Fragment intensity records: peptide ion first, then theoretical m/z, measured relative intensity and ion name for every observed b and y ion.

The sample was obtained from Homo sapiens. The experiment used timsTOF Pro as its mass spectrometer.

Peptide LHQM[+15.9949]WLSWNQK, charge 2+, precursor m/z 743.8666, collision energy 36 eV
251.150	999	b2
275.171	360	y2
379.209	670	b3
389.214	500	y3
526.244	347	b4
575.294	646	y4
662.326	500	y5
712.324	505	b5
775.410	317	y6
825.408	408	b6
912.440	615	b7
961.489	566	y7
1098.519	317	b8
1108.524	244	y8
1212.562	396	b9
1236.583	140	y9
1340.620	305	b10

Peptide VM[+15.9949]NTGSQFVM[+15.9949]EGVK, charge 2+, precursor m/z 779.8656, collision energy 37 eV
247.111	379	b2
303.203	999	y3
361.154	438	b3
432.245	496	y4
462.202	693	b4
519.223	357	b5
579.281	372	y5
953.476	408	y8
980.451	372	b9
1040.508	532	y9
1097.530	73	y10
1198.577	561	y11
1312.620	80	y12
1313.550	328	b12

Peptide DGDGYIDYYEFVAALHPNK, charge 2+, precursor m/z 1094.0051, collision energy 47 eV
358.208	565	y3
495.267	767	y4
508.167	811	b5
608.352	999	y5
621.251	492	b6
750.426	652	y7
849.494	622	y8
1566.759	333	y13

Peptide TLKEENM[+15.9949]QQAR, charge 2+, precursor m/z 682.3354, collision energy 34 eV
374.215	676	y3
472.277	999	b4
502.273	971	y4
715.362	577	b6
763.352	718	y6
892.394	394	y7
1021.437	324	y8
1149.532	760	y9
1189.552	141	b10

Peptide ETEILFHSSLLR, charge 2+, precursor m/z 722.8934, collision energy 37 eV
231.098	156	b2
288.203	159	y2
360.140	340	b3
401.287	184	y3
473.224	552	b4
488.319	450	y4
575.351	999	y5
586.308	207	b5
712.410	371	y6
733.377	102	b6
859.478	707	y7
870.436	105	b7
957.468	144	b8
972.562	342	y8
1085.647	159	y9
1214.689	122	y10

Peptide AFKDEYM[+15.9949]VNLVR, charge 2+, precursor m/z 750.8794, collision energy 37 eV
347.208	225	b3
387.271	335	y3
462.235	999	b4
501.314	243	y4
591.277	150	b5
600.383	294	y5
747.418	468	y6
754.341	150	b6
910.482	58	y7
1000.444	335	b8
1039.524	162	y8
1154.551	144	y9

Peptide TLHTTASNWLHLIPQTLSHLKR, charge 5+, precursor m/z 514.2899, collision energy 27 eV
352.198	946	b3
377.240	617	y6^2+
416.298	988	y3
427.764	531	y7^2+
453.246	999	b4
540.320	808	y9^2+
553.357	606	y4
554.293	468	b5
596.862	106	y10^2+
625.330	563	b6
640.389	521	y5
688.359	893	b12^2+
721.933	829	y12^2+
753.473	680	y6
854.521	213	y7
871.515	383	y14^2+
982.579	733	y8
1012.485	648	b9
1079.632	276	y9
1192.716	648	y10

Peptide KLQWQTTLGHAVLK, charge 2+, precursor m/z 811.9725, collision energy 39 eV
242.186	114	b2
260.197	999	y2
359.265	976	y3
370.245	976	b3
430.302	443	y4
556.324	601	b4
567.361	261	y5
624.383	726	y6
684.383	840	b5
737.467	375	y7
785.430	420	b6
838.515	681	y8
886.478	806	b7
939.562	738	y9
999.562	159	b8
1056.584	681	b9
1067.621	261	y10
1193.643	579	b10
1253.700	659	y11
1264.680	590	b11
1363.748	125	b12
1381.759	295	y12
1494.843	250	y13

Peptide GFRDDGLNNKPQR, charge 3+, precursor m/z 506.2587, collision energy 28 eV
303.178	788	y2
400.230	999	y3
476.225	788	b4
528.325	710	y4
559.273	122	b10^2+
591.252	533	b5
642.368	122	y5
648.274	721	b6
756.411	444	y6
761.358	721	b7
875.401	400	b8

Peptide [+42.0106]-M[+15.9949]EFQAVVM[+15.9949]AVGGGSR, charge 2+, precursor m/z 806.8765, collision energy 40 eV
190.053	99	b1
262.151	222	y2
319.096	159	b2
376.194	503	y4
433.215	928	y5
466.164	646	b3
532.284	476	y6
594.223	619	b4
603.321	408	y7
665.260	999	b5
750.356	444	y8
764.328	622	b6
849.425	729	y9
863.397	198	b7
948.493	313	y10
1010.432	95	b8
1019.530	365	y11
1081.469	83	b9
1147.589	400	y12
1294.657	127	y13
1423.700	83	y14

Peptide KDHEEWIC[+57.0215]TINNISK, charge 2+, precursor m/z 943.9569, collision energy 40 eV
381.188	360	b3
461.272	770	y4
510.231	999	b4
575.315	410	y5
639.273	606	b5
688.399	508	y6
825.353	770	b6
938.437	868	b7
949.477	180	y8
1098.467	328	b8
1199.515	229	b9
1248.641	573	y10
1377.683	802	y11
1426.642	655	b11

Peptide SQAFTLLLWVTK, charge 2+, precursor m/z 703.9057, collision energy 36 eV
216.098	371	b2
248.160	251	y2
287.135	723	b3
347.229	758	y3
434.203	181	b4
533.308	356	y4
535.251	256	b5
646.392	341	y5
648.335	251	b6
759.476	999	y6
761.419	256	b7
872.560	377	y7
973.608	417	y8
1120.677	367	y9
1191.714	306	y10
1260.699	231	b11